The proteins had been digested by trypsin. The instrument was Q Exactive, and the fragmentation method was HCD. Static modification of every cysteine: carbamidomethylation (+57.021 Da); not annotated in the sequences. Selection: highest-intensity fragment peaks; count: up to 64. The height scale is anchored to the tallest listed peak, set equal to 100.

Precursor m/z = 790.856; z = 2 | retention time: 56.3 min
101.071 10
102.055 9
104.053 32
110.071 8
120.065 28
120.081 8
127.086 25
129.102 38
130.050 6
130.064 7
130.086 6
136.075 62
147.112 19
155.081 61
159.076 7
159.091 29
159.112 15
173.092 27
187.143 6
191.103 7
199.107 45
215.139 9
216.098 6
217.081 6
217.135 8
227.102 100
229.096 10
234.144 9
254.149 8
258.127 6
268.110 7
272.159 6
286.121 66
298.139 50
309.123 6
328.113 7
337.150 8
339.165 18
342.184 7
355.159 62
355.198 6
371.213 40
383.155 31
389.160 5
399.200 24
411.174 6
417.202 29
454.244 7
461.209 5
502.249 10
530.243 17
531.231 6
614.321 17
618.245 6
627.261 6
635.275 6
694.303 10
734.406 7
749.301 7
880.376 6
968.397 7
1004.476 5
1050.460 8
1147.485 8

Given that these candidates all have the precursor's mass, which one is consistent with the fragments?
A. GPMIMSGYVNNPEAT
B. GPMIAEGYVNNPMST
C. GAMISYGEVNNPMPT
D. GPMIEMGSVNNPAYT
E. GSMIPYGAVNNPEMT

The answer is A, GPMIMSGYVNNPEAT. Matching the b and y ions to the spectrum gives 9 for A, 4 for B, 1 for C, 4 for D and 1 for E.

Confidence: firm, 99%
Annotated peaks:
m/z 286.121: b(3)
m/z 136.075: imm(Y)
m/z 155.081: b(2)
m/z 298.139: int(PEA)
m/z 371.213: a(4)
m/z 104.053: imm(M)
m/z 417.202: y(4)
m/z 120.065: y(1)
m/z 173.092: y(2)-H2O
m/z 127.086: a(2)
m/z 399.200: b(4)
m/z 530.243: b(5)
m/z 502.249: a(5)
m/z 102.055: y(1)-H2O
m/z 1147.485: b(11)-NH3
m/z 1050.460: b(10)
m/z 268.110: b(3)-H2O
m/z 191.103: y(2)
m/z 342.184: int(PMI)
m/z 258.127: a(3)
m/z 531.231: y(5)